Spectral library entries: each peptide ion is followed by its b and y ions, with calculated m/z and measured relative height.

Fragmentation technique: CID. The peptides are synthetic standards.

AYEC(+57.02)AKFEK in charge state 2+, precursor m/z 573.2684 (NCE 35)
235.108=0.31 [b2]
276.155=0.07 [y2]
364.150=0.08 [b3]
391.697=0.06 [y6++]
423.224=0.37 [y3]
435.694=0.02 [b7++]
456.218=0.32 [y7++]
524.181=0.10 [b4]
537.750=0.52 [y8++]
551.319=0.21 [y4]
595.218=0.14 [b5]
622.356=0.27 [y5]
723.313=0.08 [b6]
782.387=0.92 [y6]
870.381=0.15 [b7]
911.429=1.00 [y7]
999.424=0.49 [b8]

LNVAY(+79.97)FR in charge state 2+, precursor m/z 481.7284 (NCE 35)
175.119=0.02 [y1]
228.134=0.68 [b2]
318.631=0.02 [y4++]
322.187=0.08 [y2]
327.203=0.32 [b3]
368.165=0.11 [y5++]
398.240=0.08 [b4]
425.186=0.06 [y6++]
565.217=0.40 [y3]
636.254=1.00 [y4]
641.269=0.04 [b5]
735.323=0.80 [y5]
849.365=0.05 [y6]

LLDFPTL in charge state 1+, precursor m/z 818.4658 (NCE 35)
233.150=0.02 [y2]
330.202=1.00 [y3]
342.202=0.19 [b3]
477.271=0.20 [y4]
489.271=0.28 [b4]
586.324=0.14 [b5]
592.298=0.11 [y5]
687.371=0.29 [b6]
705.382=0.07 [y6]

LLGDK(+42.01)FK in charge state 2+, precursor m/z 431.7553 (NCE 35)
227.175=0.26 [b2]
284.197=0.02 [b3]
285.168=0.01 [b5++]
294.181=0.01 [y2]
375.213=0.02 [y6++]
399.224=0.03 [b4]
464.287=0.03 [y3]
579.314=0.02 [y4]
636.335=1.00 [y5]
716.398=0.01 [b6]
749.419=0.06 [y6]

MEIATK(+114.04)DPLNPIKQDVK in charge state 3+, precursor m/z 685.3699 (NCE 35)
246.181=0.24 [y2]
261.090=0.34 [b2]
361.208=0.01 [y3]
374.174=0.14 [b3]
414.253=0.03 [y7++]
445.212=0.07 [b4]
471.274=0.04 [y8++]
489.267=0.02 [y4]
546.259=0.03 [b5]
557.284=0.03 [b9++]
576.343=0.64 [y10++]
614.306=0.04 [b10++]
617.362=0.04 [y5]
633.856=0.15 [y11++]
662.832=0.04 [b11++]
719.374=0.01 [b12++]
754.925=0.28 [y12++]
783.421=0.02 [b13++]
788.397=0.07 [b6]
805.449=0.67 [y13++]
827.499=0.12 [y7]
840.968=0.79 [y14++]
847.451=0.03 [b14++]
897.510=1.00 [y15++]
903.424=0.18 [b7]
904.964=0.61 [b15++]
941.541=0.05 [y8]
954.498=0.07 [b16++]
962.031=0.26 [y16++]
1113.561=0.02 [b9]
1151.678=0.05 [y10]
1227.604=0.04 [b10]
1437.741=0.01 [b12]

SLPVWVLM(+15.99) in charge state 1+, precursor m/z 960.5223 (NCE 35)
279.137=0.01 [y2]
378.206=0.03 [y3]
397.245=0.01 [b4]
564.285=0.26 [y4]
583.324=0.07 [b5]
663.353=0.03 [y5]
682.392=0.34 [b6]
760.406=1.00 [y6]
795.476=0.11 [b7]

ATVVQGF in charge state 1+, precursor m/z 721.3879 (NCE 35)
272.160=0.11 [b3]
351.166=0.57 [y3]
371.229=0.53 [b4]
450.235=0.33 [y4]
499.287=1.00 [b5]
549.303=0.17 [y5]
556.309=0.65 [b6]
650.351=0.03 [y6]

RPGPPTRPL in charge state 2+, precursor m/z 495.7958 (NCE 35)
229.155=0.24 [y2]
254.161=0.20 [b2]
311.183=0.04 [b3]
340.708=0.14 [y6++]
369.219=0.01 [y7++]
381.722=0.66 [b7++]
385.256=0.02 [y3]
408.235=0.03 [b4]
417.745=0.10 [y8++]
430.248=0.18 [b8++]
486.303=1.00 [y4]
583.356=0.04 [y5]
606.336=0.09 [b6]
680.409=0.07 [y6]
737.430=0.15 [y7]
762.437=0.05 [b7]
834.483=0.41 [y8]
859.490=0.01 [b8]

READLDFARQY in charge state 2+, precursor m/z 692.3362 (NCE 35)
286.151=0.03 [b2]
293.153=0.03 [b5++]
310.140=0.01 [y2]
357.188=0.02 [b3]
400.190=0.04 [y6++]
466.241=0.02 [y3]
472.215=0.70 [b4]
537.278=0.21 [y4]
585.299=0.06 [b5]
601.799=0.24 [b10++]
684.346=1.00 [y5]
700.326=0.63 [b6]
799.373=0.04 [y6]
847.394=0.06 [b7]
912.457=0.60 [y7]
918.432=0.06 [b8]
1027.484=0.02 [y8]
1074.533=0.01 [b9]
1098.521=0.04 [y9]
1227.564=0.04 [y10]

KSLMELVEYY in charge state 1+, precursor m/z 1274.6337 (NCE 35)
460.259=0.01 [b4]
589.301=0.06 [b5]
702.385=0.12 [b6]
801.454=0.39 [b7]
930.496=0.45 [b8]
946.423=0.01 [y7]
1093.560=1.00 [b9]

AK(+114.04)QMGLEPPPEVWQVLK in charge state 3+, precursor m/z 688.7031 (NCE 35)
436.718=0.03 [b7++]
485.245=0.04 [b8++]
487.324=0.01 [y4]
499.787=0.02 [y8++]
533.771=0.02 [b9++]
548.313=0.07 [y9++]
573.281=0.02 [b4]
596.840=1.00 [y10++]
630.303=0.01 [b5]
646.819=0.02 [b11++]
661.361=0.07 [y11++]
673.403=0.02 [y5]
743.387=0.04 [b6]
746.414=0.01 [y13++]
811.934=0.01 [y14++]
872.429=0.41 [b7]
875.963=0.01 [y15++]
902.956=0.01 [b15++]
959.498=0.01 [b16++]
969.482=0.01 [b8]
998.567=0.02 [y8]
1095.620=0.03 [y9]
1192.672=0.05 [y10]

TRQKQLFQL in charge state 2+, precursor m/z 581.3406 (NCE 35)
258.156=0.14 [b2]
260.160=0.19 [y2]
321.688=0.05 [b5++]
378.230=0.08 [b6++]
386.215=0.17 [b3]
407.229=0.16 [y3]
451.764=0.22 [b7++]
514.310=0.39 [b4]
515.793=0.70 [b8++]
520.313=0.07 [y4]
530.817=0.05 [y8++]
642.368=0.45 [b5]
648.372=0.07 [y5]
755.452=0.72 [b6]
776.466=0.04 [y6]
902.521=1.00 [b7]
904.525=0.08 [y7]
1030.579=0.01 [b8]